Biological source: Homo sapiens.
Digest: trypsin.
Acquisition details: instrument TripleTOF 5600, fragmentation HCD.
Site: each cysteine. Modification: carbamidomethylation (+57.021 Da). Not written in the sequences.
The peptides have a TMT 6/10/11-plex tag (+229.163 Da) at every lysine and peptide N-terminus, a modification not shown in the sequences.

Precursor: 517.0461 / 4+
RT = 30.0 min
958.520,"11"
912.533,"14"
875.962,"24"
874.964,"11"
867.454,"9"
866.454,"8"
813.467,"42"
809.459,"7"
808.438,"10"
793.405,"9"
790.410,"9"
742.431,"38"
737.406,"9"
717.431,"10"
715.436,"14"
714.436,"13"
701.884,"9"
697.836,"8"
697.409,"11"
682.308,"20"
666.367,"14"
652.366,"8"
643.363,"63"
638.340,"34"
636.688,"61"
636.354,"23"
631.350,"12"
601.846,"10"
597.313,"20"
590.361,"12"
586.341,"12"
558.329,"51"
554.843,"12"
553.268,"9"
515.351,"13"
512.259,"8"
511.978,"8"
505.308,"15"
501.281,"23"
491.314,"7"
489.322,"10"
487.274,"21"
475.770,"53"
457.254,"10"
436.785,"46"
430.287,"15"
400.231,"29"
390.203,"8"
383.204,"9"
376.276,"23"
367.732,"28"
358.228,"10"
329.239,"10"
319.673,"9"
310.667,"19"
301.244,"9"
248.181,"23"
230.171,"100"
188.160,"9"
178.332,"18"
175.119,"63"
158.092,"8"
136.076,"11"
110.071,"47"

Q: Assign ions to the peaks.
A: 175.12 = y1 +R, 367.73 = y4++ +AMK, 475.77 = y6++ +SE, 597.31 = y8++ +QD, 329.24 = b1 +V, 436.79 = b4++ +KAD, 558.33 = b6++ +QD, 601.85 = b7++ +S, 666.37 = b8++ +E, 701.88 = b9++ +A, 158.09 = y1-NH3, 515.35 = y2-NH3, 717.43 = y4-NH3, 301.24 = a1, 230.17 = intact tag

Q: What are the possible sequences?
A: VKADQDSEAMKR, probability 99%
Probably mixed in: QEVGVAVHTPQR/3 at m/z 517.29, with 400.23 = y3, 487.27 = b2, 501.28 = y4, 586.34 = b3, 638.34 = y5, 643.36 = b4, 737.41 = y6, 742.43 = b5, 813.47 = b6, 912.53 = b7